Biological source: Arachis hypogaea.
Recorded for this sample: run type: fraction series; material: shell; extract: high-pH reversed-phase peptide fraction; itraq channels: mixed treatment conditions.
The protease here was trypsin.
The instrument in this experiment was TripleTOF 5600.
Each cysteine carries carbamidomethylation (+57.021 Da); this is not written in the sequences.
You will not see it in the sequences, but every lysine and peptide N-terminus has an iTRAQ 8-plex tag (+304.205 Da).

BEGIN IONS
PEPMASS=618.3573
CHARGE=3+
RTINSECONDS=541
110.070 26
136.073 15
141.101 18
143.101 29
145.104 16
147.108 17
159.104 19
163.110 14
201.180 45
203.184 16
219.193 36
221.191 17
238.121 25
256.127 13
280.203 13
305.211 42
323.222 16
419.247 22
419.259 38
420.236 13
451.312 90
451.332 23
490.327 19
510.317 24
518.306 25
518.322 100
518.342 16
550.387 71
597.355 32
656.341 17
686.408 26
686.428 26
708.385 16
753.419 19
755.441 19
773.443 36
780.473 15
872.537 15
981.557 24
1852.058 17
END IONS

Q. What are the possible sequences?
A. NVPASVGSGTEVK, probability 99%

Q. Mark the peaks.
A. b2 (518.322) | y1 (451.312) | y2 (550.387) | whole tag (305.211) | b1 (419.259) | b5 (773.443) | b3-H2O (597.355) | b4 (686.408) | y7 (981.557) | y5²⁺ (419.247) | b5-H2O (755.441) | a2 (490.327) | y4 (780.473) | int. PAS (256.127)

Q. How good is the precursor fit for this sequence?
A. Taking 618.3578 as the calculated m/z, the error equals -0.8 ppm.

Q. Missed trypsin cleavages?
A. No site was missed.